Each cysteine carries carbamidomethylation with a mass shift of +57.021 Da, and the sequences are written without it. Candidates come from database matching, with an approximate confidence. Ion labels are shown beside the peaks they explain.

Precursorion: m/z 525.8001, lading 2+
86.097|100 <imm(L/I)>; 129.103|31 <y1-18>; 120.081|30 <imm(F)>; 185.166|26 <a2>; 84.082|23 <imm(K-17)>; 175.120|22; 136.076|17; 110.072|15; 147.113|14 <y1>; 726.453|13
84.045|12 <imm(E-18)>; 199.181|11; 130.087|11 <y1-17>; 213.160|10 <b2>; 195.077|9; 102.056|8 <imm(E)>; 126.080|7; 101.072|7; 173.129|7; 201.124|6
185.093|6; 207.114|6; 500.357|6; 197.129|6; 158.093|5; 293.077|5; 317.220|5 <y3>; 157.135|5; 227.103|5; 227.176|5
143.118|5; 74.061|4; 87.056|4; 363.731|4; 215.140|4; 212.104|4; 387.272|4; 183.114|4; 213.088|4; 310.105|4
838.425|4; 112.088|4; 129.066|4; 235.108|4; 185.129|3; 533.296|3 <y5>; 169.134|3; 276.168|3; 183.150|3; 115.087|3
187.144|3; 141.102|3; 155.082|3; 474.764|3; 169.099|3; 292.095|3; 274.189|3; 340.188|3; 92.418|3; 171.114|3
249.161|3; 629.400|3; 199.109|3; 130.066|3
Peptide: VLASFSEGLK
Match probability: 0.90
Other possibilities: none
Modifications: none; Molecular formula: C48H79N11O15; Monoisotopic mass: 1049.5757 Da; Mass error: +9.4 ppm; Matched intensity: 50%; Bonds covered: 4 of 9; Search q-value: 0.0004; Order taken from the database: V1-L2, A3-F5, S6-E7, G8-L9
Apparently also in the isolation window: NPDPELLVR/2 at m/z 526.80, with y1 175.120, b2 212.104, y2 274.189, y3 387.272, y4 500.357, y5 629.400, y6 726.453

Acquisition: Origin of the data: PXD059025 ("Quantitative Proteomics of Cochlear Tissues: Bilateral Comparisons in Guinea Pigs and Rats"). The study's record names Rattus norvegicus and Cavia porcellus. Conditions of this sample: run type: fraction series; material: cochlea (whole tissue); health: healthy; extract: SDS-PAGE in-gel trypsin digest; fraction: gel slice 3. Digest: trypsin. Mass spectrometer Q Exactive, fragmentation HCD.